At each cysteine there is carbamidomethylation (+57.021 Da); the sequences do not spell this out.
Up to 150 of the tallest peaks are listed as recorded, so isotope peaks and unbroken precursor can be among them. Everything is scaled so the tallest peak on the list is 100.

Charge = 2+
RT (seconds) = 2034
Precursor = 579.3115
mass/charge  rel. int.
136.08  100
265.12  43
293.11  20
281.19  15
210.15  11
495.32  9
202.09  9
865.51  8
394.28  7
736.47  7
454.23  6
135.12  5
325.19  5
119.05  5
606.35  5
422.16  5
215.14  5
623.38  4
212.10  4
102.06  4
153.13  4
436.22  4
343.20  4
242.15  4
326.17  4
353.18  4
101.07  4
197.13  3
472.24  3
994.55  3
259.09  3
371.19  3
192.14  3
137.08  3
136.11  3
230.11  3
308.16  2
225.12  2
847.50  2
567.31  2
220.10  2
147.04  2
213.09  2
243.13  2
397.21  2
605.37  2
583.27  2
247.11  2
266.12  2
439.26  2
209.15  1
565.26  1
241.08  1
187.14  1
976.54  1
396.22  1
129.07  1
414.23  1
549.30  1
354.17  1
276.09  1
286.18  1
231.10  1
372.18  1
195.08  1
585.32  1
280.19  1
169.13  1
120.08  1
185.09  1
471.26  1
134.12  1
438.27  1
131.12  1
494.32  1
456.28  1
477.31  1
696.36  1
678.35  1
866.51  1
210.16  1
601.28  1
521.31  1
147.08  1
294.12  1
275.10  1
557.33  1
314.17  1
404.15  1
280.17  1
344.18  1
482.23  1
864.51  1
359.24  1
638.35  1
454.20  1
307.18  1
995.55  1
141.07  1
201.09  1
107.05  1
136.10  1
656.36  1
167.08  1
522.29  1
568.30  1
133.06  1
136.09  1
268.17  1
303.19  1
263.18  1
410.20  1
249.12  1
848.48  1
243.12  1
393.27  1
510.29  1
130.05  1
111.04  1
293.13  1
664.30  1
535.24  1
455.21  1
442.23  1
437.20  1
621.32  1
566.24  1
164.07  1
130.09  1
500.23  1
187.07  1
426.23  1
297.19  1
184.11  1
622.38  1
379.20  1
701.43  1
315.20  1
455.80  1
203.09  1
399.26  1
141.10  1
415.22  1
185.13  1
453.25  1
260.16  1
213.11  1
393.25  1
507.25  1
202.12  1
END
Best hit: YEELQTLAGK[Label:13C(6)] - secure, 99%
Modifications: a heavy SILAC label on K10; Elemental formula: C45[13C]6H82N12O18; Error: +1.1 ppm; Cleavages seen: 9 of 9; Residues the ladder does not order: none
Peak identities:
imm Q: 101.07
imm E: 102.06
internal AG: 129.07
y1-H2O: 135.12
imm Y: 136.08
y1-NH3: 136.11
y1: 153.13
internal LA: 185.13
internal TL-CO: 187.14
y2-H2O: 192.14
internal TL-H2O: 197.13
internal QT-CO: 202.12
y2: 210.15
internal QT-H2O: 212.10
internal QT-H2O isotope: 213.11
internal TL: 215.14
internal EL-H2O: 225.12
internal QT: 230.11
internal EE-CO: 231.10
internal EE-H2O: 241.08
internal LQ: 242.15
internal EL: 243.13
internal EE: 259.09
y3-H2O: 263.18
a2: 265.12
a2 isotope: 266.12
internal TLA-H2O: 268.17
b2-H2O: 275.10
y3: 281.19
internal TLA: 286.18
b2: 293.11
b2 isotope: 294.12
y6-H2O 2+: 303.19
internal LQT-H2O: 325.19
internal LQT: 343.20
internal ELQ-H2O: 353.18
internal EEL-H2O: 354.17
internal ELQ: 371.19
internal EEL: 372.18
y4: 394.28
b3-H2O: 404.15
internal QTLA: 414.23
b3: 422.16
internal LQTL: 456.28
internal ELQT: 472.24
y5-H2O: 477.31
y5: 495.32
internal EELQ: 500.23
a4: 507.25
b4: 535.24
y6-H2O: 605.37
y6-NH3: 606.35
y6: 623.38
y7: 736.47
y8-H2O: 847.50
y8-NH3: 848.48
y8: 865.51
y8 isotope: 866.51
y9-H2O: 976.54
y9: 994.55
y9 isotope: 995.55

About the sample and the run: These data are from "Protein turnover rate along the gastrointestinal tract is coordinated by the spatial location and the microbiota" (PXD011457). Taxonomy: Mus musculus. Recorded for this sample: treatment: germ-free. Proteolysis: trypsin. Fragmentation mode: HCD.